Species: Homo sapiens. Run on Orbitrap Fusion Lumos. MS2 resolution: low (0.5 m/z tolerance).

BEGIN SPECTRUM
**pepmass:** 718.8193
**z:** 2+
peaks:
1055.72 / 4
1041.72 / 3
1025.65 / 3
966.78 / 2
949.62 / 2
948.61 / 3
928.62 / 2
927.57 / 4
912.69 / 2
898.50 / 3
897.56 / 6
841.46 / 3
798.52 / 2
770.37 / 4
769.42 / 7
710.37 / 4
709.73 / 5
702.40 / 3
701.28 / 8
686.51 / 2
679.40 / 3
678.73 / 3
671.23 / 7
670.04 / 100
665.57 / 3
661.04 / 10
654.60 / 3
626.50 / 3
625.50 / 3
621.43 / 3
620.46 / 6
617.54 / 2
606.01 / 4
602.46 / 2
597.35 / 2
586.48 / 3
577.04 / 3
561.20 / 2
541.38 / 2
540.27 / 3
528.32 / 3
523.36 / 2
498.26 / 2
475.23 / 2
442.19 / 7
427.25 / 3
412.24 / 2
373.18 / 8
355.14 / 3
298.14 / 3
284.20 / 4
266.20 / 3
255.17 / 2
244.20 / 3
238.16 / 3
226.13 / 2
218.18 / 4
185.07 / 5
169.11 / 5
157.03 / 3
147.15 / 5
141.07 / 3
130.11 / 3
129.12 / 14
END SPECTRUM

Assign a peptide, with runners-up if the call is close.
- APFGAGERS[Phospho]EAHK | 99%

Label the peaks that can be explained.
129.12 (y1-H2O) | 141.07 (a2) | 147.15 (y1) | 169.11 (b2) | 266.20 (y2-H2O) | 284.20 (y2) | 298.14 (b3-H2O) | 373.18 (b4) | 670.04 (precursor-H3PO4 2+) | 769.42 (b8-NH3) | 770.37 (b8-NH3 13C)

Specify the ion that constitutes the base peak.
The peak at m/z 670.04 comes from precursor-H3PO4 2+, that is, the whole peptide after loss of phosphoric acid.

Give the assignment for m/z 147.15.
The peak at m/z 147.15 belongs to y1, i.e. the last residue (K), charge 1+.

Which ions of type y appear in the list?
y1 and y2.

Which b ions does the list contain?
b2 and b4.